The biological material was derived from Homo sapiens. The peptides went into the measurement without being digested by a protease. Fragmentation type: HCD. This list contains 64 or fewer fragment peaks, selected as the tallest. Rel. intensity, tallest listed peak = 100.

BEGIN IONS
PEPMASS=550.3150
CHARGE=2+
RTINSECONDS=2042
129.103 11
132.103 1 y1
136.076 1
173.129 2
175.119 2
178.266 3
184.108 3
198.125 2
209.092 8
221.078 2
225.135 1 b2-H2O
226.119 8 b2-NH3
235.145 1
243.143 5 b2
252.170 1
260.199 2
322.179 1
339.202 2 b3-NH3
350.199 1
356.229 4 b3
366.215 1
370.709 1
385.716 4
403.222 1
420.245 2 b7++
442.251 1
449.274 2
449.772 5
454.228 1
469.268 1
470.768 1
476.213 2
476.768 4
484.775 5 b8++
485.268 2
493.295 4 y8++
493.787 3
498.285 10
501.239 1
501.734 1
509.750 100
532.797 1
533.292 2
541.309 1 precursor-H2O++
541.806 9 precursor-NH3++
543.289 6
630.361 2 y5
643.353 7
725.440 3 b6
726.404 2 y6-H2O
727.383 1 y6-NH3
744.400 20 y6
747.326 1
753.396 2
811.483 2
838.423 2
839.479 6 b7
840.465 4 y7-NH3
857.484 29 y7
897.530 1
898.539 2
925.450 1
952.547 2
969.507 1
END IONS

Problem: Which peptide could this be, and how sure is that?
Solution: NKINRVNEL
Assignment confidence: 99%
Runners-up: none in contention

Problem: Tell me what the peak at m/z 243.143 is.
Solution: The peak at m/z 243.143 comes from b2, that is, the first 2 residues (NK), charge 1+.